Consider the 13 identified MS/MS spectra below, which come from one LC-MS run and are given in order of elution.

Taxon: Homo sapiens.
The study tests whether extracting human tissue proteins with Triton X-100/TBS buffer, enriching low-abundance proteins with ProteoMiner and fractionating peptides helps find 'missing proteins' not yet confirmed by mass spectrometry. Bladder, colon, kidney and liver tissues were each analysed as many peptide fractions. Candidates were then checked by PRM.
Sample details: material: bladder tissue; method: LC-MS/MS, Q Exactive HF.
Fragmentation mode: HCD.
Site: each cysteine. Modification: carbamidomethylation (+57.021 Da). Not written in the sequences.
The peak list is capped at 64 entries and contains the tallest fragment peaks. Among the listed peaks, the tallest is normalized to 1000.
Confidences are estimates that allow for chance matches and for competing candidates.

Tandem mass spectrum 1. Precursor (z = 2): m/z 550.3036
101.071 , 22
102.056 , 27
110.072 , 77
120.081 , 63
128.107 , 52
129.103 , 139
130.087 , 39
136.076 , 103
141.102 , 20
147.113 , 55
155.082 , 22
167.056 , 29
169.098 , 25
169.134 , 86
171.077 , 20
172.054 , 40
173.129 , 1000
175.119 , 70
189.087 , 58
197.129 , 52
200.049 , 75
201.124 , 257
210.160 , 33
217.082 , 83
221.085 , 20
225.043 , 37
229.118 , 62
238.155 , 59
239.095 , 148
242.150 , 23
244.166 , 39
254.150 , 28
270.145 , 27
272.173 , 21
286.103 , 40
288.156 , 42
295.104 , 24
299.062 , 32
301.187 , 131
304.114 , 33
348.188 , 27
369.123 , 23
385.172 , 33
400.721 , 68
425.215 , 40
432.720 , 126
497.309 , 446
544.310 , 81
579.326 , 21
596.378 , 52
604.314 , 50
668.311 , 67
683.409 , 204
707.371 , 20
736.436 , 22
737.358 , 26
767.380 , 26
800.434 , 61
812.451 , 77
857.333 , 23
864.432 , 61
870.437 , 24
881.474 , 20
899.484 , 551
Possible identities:
1) SISESVPVGPK (very strong, 99%)
Modified residues: none
Precursor mass error: +0.5 ppm
Cleavages seen: 8 of 10
Residues whose order the peaks leave open: S1-I2, P7-V8
Matched peaks:
173.129,a2
899.484,y9
497.309,y5
201.124,b2
683.409,y7
129.103,y1-18
301.187,y3
169.134,int VP-28
217.082,int SE
812.451,y8
189.087,int SE-28
147.113,y1
197.129,int VP
596.378,y6
288.156,b3
286.103,int SES-18
244.166,y2
130.087,y1-17
304.114,int SES
254.150,int PVG
270.145,b3-18
102.056,Imm-E
155.082,int GP
881.474,y9-18

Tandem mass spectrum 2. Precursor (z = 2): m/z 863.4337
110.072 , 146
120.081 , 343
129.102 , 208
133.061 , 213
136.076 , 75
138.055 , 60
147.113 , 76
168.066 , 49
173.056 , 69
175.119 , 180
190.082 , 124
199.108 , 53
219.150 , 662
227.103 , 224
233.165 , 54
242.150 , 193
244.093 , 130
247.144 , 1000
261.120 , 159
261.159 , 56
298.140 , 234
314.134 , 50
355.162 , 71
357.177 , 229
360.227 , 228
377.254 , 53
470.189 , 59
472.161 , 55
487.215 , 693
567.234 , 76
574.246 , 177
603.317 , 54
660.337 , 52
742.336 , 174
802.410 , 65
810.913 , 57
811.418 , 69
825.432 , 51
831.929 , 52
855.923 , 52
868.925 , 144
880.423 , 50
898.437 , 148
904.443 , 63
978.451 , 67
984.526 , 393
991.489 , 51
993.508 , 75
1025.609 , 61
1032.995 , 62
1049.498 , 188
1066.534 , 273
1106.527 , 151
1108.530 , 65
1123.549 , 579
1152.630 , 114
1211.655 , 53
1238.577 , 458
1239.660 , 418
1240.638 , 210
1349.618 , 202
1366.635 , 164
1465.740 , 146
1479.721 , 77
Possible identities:
1) VFLQDGPARPASPEAGN (very strong, 99%)
Modified residues: none
Precursor mass error: +2.7 ppm
Cleavages seen: 12 of 16
Residues whose order the peaks leave open: V1-F2, P7-A8, P10-A11, P13-E14
Matched peaks:
247.144,b2
487.215,y5
219.150,a2
1123.549,y12
1238.577,y13
1239.660,b12
984.526,b9
120.081,Imm-F
1066.534,y11
298.140,int PEA
357.177,int LQD
360.227,b3
227.103,int PE
133.061,y1
1349.618,y14-17
242.150,int LQ
1049.498,y11-17
574.246,y6
742.336,y8
1366.635,y14
261.120,y3
1106.527,y12-17
898.437,y9
1465.740,b14
244.093,y3-17
190.082,y2
1152.630,b11
1479.721,y15
355.162,int PEAG
173.056,y2-17
470.189,y5-17
261.159,int FL
603.317,b5
233.165,int FL-28
1211.655,a12
199.108,int PE-28
660.337,b6
314.134,int SPE
880.423,y9-18

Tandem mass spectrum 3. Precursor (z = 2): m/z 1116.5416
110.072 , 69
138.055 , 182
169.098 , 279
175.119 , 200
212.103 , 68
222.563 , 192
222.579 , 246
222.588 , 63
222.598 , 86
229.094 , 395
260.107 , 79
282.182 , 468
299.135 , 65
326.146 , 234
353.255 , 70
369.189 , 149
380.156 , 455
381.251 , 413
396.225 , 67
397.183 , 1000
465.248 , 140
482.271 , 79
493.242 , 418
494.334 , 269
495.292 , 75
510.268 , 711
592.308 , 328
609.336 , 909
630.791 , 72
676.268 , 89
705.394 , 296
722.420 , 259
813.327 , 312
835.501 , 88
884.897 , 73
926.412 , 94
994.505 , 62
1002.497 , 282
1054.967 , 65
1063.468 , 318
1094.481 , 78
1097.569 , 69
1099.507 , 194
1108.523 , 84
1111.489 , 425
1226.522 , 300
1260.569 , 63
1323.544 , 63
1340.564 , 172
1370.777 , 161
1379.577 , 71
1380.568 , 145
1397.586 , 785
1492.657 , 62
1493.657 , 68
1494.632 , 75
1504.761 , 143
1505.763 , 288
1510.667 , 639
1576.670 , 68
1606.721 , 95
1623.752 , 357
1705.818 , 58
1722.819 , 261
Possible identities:
1) NNPAIVIIGNN[Deamidated]GQIHYDHQN (very strong, 99%)
Modified residues: deamidation on N11
Precursor mass error: -1.5 ppm
Cleavages seen: 13 of 19
Residues whose order the peaks leave open: G12-Q13, Y16-N20
Matched peaks:
397.183,b4
609.336,b6
1397.586,y12
510.268,b5
1510.667,y13
282.182,int PAI
380.156,b4-17
1111.489,y9
493.242,b5-17
381.251,int PAIV
229.094,b2
1623.752,y14
592.308,b6-17
813.327,y6
1226.522,y10
705.394,b7-17
1002.497,y18(2+)
169.098,int PA
494.334,int PAIVI
1722.819,y15
722.420,b7
326.146,b3
1340.564,y11
369.189,a4
1380.568,y12-17
1606.721,y14-17
926.412,y7
676.268,y5
835.501,b8
482.271,a5
1379.577,y12-18
110.072,Imm-H
1493.657,y13-18 M+1
212.103,int NP
396.225,int NPAI
1323.544,y11-17
1492.657,y13-18

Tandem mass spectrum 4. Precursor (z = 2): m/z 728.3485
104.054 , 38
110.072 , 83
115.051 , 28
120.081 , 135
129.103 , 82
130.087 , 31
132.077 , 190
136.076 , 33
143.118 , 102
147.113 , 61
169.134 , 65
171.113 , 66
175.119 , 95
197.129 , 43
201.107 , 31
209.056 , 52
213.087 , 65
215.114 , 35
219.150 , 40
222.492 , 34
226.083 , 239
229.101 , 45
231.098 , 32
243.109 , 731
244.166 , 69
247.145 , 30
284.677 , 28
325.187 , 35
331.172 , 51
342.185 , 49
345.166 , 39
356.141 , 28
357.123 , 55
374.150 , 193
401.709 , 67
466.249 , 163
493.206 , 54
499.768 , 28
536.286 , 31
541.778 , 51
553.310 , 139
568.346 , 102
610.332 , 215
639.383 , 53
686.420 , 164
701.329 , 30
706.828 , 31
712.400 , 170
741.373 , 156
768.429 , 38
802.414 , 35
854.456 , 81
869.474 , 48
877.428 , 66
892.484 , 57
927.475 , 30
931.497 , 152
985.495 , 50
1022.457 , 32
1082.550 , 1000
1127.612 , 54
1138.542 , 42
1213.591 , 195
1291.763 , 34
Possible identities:
1) NQMPMLMGPPPRS (very strong, 99%)
Modified residues: none
Precursor mass error: -0.5 ppm
Cleavages seen: 7 of 12
Residues whose order the peaks leave open: N1-Q2, P9-S13
Matched peaks:
1082.550,y10
243.109,b2
226.083,b2-17
610.332,y6
1213.591,y11
374.150,b3
741.373,y7
553.310,y5
854.456,y8
357.123,b3-17
541.778,y10(2+)
985.495,y9
342.185,int PML
229.101,int MP
104.054,Imm-M
215.114,a2
201.107,int MP-28
536.286,y5-17
356.141,b3-18

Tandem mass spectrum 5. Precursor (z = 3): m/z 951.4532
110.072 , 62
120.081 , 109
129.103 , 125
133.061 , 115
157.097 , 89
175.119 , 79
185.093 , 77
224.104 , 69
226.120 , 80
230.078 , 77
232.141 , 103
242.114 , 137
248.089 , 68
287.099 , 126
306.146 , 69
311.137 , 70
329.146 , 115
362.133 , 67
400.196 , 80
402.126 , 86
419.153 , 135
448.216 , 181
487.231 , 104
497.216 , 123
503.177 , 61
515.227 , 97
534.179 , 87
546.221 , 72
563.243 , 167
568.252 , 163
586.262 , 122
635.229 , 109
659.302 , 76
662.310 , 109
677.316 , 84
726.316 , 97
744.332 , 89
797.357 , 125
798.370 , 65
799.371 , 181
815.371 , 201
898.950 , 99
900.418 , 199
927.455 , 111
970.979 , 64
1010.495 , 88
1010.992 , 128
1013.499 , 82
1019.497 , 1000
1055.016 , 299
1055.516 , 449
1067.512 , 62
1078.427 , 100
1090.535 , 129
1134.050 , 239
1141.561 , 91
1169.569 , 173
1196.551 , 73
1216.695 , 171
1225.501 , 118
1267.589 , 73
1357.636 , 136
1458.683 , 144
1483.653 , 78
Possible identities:
1) SPGSWASAAPSGPQLTSEQLTHVDSEGR (very strong, 99%)
Modified residues: none
Precursor mass error: +0.2 ppm
Cleavages seen: 22 of 27
Residues whose order the peaks leave open: S1-P2, P13-L15, S17-E18, S25-E26
Matched peaks:
1019.497,y19(2+)
1055.516,y20(2+) M+1
1055.016,y20(2+)
1134.050,y22(2+)
815.371,b9
900.418,y8
799.371,y7
448.216,y4
1169.569,y23(2+)
563.243,y5
568.252,b6-18
1458.683,y13
242.114,b3
1357.636,y12
1090.535,y21(2+)
1010.992,y19-17(2+)
797.357,b9-18
497.216,b5-18
586.262,b6
329.146,b4
927.455,y17(2+)
662.310,y6
487.231,a5
232.141,y2
898.950,y16(2+)
726.316,b8-18
515.227,b5
1141.561,y10
157.097,a2
744.332,b8
1010.495,y19-18(2+)
1013.499,y9
226.120,int PQ
175.119,y1
185.093,b2
546.221,y5-17
311.137,b4-18
224.104,b3-18
970.979,y18(2+)
110.072,Imm-H

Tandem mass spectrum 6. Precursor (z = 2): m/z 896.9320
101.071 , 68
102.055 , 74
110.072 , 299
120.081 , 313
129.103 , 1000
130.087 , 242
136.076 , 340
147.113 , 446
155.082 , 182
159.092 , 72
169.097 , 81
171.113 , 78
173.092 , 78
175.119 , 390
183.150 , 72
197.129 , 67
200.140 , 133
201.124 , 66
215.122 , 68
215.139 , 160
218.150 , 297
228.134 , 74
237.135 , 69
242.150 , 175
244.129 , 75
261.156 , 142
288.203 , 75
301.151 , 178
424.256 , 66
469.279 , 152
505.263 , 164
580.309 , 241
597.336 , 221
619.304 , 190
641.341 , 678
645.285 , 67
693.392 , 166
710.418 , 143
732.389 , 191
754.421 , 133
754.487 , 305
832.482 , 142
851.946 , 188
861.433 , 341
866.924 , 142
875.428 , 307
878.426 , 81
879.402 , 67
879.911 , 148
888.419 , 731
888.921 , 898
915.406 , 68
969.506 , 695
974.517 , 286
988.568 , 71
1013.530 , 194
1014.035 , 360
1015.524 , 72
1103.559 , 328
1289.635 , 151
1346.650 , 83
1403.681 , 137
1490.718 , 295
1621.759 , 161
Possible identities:
1) [Carbamyl]-KMSGGWELELNGTEAK (very strong, 99%)
Modified residues: carbamylation on the N-terminus
Precursor mass error: +1.8 ppm
Cleavages seen: 13 of 15
Residues whose order the peaks leave open: G12-E14
Matched peaks:
129.103,y1-18
888.921,p-17(2+) M+1
888.419,p-17(2+)
147.113,y1
861.433,y8
1103.559,y10
218.150,y2
1490.718,y14
974.517,y9
130.087,y1-17
732.389,y7
619.304,y6
505.263,y5
1621.759,y15
1289.635,y11
1403.681,y13
200.140,y2-18
1346.650,y12
102.055,Imm-E
159.092,Imm-W
915.406,b8-17
201.124,y2-17

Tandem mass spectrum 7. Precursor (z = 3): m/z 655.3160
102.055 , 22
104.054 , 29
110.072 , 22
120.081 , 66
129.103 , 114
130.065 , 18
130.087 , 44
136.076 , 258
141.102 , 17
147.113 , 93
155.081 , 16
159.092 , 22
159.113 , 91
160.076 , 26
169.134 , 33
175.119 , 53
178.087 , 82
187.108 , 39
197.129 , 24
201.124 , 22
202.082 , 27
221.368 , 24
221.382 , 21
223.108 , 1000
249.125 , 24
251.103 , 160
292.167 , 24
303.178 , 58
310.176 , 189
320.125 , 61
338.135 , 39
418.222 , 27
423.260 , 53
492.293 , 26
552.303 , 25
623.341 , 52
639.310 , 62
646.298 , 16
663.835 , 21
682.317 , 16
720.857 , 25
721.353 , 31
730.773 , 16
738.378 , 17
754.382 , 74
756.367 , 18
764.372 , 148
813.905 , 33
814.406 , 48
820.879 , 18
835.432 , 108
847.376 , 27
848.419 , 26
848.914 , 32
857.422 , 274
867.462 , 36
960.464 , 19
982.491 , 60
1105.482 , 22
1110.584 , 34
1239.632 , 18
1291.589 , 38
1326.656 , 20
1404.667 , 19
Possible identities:
1) SYSVSNSEKDIMAEIYK (very strong, 99%)
Modified residues: none
Precursor mass error: +0.9 ppm
Cleavages seen: 15 of 16
Residues whose order the peaks leave open: S1-Y2
Matched peaks:
223.108,a2
857.422,y15(2+)
136.076,Imm-Y
310.176,y2
251.103,b2
764.372,y13(2+)
129.103,y1-18
147.113,y1
159.113,int SV-28
754.382,y6
320.125,b3-18
982.491,y8
423.260,y3
623.341,y5
814.406,y14(2+) M+1
130.087,y1-17
338.135,b3
187.108,int SV
867.462,y7
1110.584,y9
813.905,y14(2+)
848.914,y15-17(2+)
721.353,y12(2+) M+1
104.054,Imm-M
202.082,int SN
848.419,y15-18(2+)
552.303,y4
720.857,y12(2+)
292.167,y2-18
102.055,Imm-E
663.835,y11(2+)
1326.656,y11
1239.632,y10

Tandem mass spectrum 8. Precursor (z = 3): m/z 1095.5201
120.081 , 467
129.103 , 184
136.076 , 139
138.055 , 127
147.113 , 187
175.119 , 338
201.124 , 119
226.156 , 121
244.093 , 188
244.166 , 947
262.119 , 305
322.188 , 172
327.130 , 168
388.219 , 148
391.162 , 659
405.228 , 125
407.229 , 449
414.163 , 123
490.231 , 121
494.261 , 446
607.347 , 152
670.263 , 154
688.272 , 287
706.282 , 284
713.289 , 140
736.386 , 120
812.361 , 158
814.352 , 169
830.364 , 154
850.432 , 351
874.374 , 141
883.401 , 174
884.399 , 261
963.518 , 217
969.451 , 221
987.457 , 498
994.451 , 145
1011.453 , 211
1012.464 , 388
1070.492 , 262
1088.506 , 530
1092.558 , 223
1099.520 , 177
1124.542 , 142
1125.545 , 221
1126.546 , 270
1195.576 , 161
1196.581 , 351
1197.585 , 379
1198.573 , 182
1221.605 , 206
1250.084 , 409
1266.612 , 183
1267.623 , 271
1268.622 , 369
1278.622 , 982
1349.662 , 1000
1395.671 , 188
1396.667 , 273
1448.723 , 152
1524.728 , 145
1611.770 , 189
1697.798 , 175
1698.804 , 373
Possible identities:
1) SVGSCSQPALTPNDSFSTVAGEEINEISYPK (strong, 90%)
Modified residues: only the fixed ones
Precursor mass error: +5.9 ppm
Cleavages seen: 17 of 30
Residues whose order the peaks leave open: S1-Q7, P8-A9, P12-T18
Matched peaks:
1349.662,y12
1278.622,y11
244.166,y2
1088.506,b11
987.457,b10
120.081,Imm-F
407.229,y3
494.261,y4
850.432,y7
688.272,b7-18
706.282,b7
1070.492,b11-18
1092.558,y9
969.451,b10-18
963.518,y8
1221.605,y10
244.093,int NE
147.113,y1
129.103,y1-18
327.130,int PND
607.347,y5
1448.723,y13
874.374,b9
136.076,Imm-Y
414.163,int PNDS
226.156,y2-18
736.386,y6
201.124,int TV

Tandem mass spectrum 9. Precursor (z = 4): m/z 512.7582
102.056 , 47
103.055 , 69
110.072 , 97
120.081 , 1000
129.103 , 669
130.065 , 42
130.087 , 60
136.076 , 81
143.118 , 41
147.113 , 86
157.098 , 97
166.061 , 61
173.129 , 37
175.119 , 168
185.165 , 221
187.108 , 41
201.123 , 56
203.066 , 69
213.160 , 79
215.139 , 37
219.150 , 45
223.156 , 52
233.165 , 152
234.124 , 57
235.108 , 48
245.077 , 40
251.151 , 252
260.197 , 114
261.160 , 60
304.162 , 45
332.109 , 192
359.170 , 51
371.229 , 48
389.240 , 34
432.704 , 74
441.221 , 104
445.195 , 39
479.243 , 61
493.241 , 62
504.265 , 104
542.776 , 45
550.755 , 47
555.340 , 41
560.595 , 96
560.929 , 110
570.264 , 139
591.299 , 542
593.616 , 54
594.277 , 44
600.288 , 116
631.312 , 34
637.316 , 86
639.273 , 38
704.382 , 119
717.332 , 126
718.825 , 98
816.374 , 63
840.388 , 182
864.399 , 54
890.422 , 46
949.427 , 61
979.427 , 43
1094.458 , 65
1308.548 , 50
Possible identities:
1) GVIVSGVKDVDDFFEHER (very strong, 99%)
Modified residues: none
Precursor mass error: +1.3 ppm
Cleavages seen: 13 of 17
Residues whose order the peaks leave open: G1-V2, S5-V7, D9-V10
Matched peaks:
120.081,Imm-F
129.103,a2
185.165,int VI-28
840.388,y14(2+)
175.119,y1
570.264,y4
717.332,y5
560.929,y14(3+) M+1
441.221,y3
718.825,y11(2+)
110.072,Imm-H
157.098,b2
560.595,y14(3+)
213.160,int VI
432.704,y6(2+)
1094.458,y8
864.399,y6
593.616,y15(3+)
359.170,y5(2+)
1308.548,y10
102.056,Imm-E
304.162,y2
979.427,y7
187.108,int VS
631.312,y16(3+)

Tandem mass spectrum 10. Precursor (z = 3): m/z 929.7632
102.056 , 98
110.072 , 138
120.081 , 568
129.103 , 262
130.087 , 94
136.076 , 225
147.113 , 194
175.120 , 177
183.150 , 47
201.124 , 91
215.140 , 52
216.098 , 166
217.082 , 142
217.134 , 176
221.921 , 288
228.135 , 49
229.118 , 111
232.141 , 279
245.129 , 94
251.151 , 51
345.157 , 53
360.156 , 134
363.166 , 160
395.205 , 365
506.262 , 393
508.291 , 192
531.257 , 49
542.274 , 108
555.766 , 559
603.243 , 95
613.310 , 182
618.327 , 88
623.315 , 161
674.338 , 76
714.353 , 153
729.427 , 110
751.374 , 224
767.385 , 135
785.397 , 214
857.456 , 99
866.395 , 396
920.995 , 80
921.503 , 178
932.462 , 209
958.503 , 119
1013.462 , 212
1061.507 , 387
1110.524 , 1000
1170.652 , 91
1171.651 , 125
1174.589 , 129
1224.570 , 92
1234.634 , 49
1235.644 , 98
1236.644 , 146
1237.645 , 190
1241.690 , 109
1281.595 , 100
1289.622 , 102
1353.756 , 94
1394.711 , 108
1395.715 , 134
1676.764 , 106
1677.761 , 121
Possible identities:
1) ASVFHATAFELDTDGNPFDQDIYGR with an M+1 precursor (strong, 90%)
Modified residues: none
Cleavages seen: 19 of 24
Residues whose order the peaks leave open: A1-H5, T13-D14
Matched peaks:
1110.524,y9
120.081,Imm-F
555.766,y9(2+)
866.395,y7
1061.507,b10
395.205,y3
232.141,y2
136.076,Imm-Y
751.374,y6
785.397,b8
1013.462,y8
932.462,b9
508.291,y4
613.310,b6
175.120,y1
217.134,int PF-28
623.315,y5
714.353,b7
217.082,int DT
110.072,Imm-H
767.385,b8-18
360.156,int PFD
1174.589,b11
1677.761,b16 M+1
229.118,int LD
542.274,b5
1676.764,b16
1289.622,b12
1281.595,y11
102.056,Imm-E
603.243,int PFDQD
245.129,int PF
1224.570,y10
201.124,int LD-28
531.257,b10(2+)
Apparently also in the isolation window: KFNLDALVTHTLPFDK (2+, m/z 930.01): y1 147.113, y4 506.262, b5 618.327, y7 857.456, y8 958.503, y10 1170.652, y11 1241.690, b12 1353.756

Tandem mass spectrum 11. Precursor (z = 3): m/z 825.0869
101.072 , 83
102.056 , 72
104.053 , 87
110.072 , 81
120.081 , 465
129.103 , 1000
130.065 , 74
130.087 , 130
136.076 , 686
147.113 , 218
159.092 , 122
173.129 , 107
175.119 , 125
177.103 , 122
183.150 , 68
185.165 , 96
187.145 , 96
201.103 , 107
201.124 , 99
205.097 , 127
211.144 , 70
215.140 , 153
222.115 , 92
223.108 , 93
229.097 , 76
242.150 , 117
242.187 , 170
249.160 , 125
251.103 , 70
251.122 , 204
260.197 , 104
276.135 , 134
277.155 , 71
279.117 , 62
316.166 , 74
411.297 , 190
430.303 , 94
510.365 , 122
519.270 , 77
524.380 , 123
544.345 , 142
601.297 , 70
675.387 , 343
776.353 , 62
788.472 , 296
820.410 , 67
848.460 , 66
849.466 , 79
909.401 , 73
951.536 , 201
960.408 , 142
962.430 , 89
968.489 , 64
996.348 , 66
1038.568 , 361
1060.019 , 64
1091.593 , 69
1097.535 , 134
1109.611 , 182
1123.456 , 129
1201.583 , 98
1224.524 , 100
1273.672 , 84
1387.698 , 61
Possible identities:
1) IKPAFGTNQEDYASYIMNGIIK (very strong, 99%)
Modified residues: none
Precursor mass error: +1.2 ppm
Cleavages seen: 13 of 21
Residues whose order the peaks leave open: I1-K2, P3-E10
Matched peaks:
129.103,y1-18
136.076,Imm-Y
120.081,Imm-F
1038.568,y9
675.387,y6
788.472,y7
147.113,y1
951.536,y8
1109.611,y10
242.187,b2
544.345,y5
276.135,int AFG
130.087,y1-17
205.097,int FG
249.160,int YI-28
177.103,int FG-28
260.197,y2
1201.583,b11
187.145,y3(2+)
430.303,y4
223.108,int SY-28
104.053,Imm-M
101.072,Imm-Q
316.166,int PAF
102.056,Imm-E
277.155,int YI
251.103,int SY
601.297,b11(2+)
1091.593,y10-18
1387.698,y12

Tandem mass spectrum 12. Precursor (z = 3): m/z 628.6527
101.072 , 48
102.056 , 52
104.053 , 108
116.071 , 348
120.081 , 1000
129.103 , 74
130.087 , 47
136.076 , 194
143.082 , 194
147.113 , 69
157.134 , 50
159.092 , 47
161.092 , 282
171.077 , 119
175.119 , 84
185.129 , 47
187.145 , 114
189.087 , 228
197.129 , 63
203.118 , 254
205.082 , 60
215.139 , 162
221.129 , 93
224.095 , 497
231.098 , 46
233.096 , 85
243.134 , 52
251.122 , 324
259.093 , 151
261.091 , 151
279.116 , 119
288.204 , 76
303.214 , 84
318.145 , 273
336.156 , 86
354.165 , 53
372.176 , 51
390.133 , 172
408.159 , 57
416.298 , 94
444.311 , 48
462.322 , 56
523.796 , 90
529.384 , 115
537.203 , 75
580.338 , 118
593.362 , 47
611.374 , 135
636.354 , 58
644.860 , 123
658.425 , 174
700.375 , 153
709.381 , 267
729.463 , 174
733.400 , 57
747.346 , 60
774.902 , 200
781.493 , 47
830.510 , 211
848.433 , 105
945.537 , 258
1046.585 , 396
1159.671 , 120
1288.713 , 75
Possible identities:
1) STFMEELTDTAEIIRK (very strong, 99%)
Modified residues: none
Precursor mass error: +0.9 ppm
Cleavages seen: 14 of 15
Residues whose order the peaks leave open: S1-T2
Matched peaks:
120.081,Imm-F
1046.585,y9
251.122,int FM-28
161.092,a2
318.145,b3-18
709.381,y12(2+)
945.537,y8
189.087,b2
830.510,y7
774.902,y13(2+)
658.425,y5
729.463,y6
390.133,int MEE
215.139,int LT
700.375,y12-18(2+)
261.091,int ME
259.093,int EE
644.860,y11(2+)
1159.671,y10
279.116,int FM
171.077,b2-18
580.338,y10(2+)
529.384,y4
187.145,int LT-28
104.053,Imm-M
848.433,y14(2+)
416.298,y3
523.796,y9(2+)
336.156,b3
233.096,int ME-28
303.214,y2
537.203,int FMEE
1288.713,y11
129.103,y1-18
147.113,y1
197.129,int LT-18
408.159,int FME
354.165,int EEL-18
102.056,Imm-E
243.134,int EL
372.176,int EEL
130.087,y1-17
231.098,int EE-28

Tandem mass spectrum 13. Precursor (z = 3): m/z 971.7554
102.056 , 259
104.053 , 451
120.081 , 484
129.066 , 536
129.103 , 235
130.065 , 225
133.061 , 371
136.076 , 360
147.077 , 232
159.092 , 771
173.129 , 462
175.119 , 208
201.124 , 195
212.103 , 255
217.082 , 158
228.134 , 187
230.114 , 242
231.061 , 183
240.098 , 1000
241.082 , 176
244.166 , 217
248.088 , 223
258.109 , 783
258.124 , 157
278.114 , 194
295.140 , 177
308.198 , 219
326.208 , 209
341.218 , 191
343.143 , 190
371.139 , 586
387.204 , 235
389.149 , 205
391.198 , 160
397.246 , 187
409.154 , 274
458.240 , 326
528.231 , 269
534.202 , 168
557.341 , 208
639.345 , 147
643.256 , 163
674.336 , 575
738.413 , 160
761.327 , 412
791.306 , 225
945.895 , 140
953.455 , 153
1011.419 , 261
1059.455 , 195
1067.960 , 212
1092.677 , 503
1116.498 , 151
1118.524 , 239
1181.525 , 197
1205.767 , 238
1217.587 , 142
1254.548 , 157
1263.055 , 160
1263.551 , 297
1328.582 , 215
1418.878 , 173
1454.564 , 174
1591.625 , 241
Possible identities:
1) EQMYNILMWIHDNYRDPESETDN (very strong, 99%)
Modified residues: none
Precursor mass error: +2.1 ppm
Cleavages seen: 11 of 22
Residues whose order the peaks leave open: E1-Q2, N5-I6, W9-I10, D12-D16, P17-T21
Matched peaks:
240.098,b2-18
258.109,b2
159.092,Imm-W
371.139,b3-18
104.053,Imm-M
761.327,b6-18
133.061,y1
136.076,Imm-Y
1263.551,y20(2+) M+1
409.154,int MYN
1011.419,y16(2+)
102.056,a1
230.114,a2
1591.625,y13
791.306,y7
248.088,y2
1328.582,y21(2+)
1067.960,y17(2+)
389.149,b3
1181.525,y19(2+)
1059.455,y17-17(2+)
278.114,int YN
341.218,int NIL
228.134,int NI
231.061,y2-17
241.082,b2-17
1454.564,y12
534.202,b4-18
391.198,int YNI
1263.055,y20(2+)
217.082,int ES
1254.548,y20-17(2+)
945.895,y15(2+)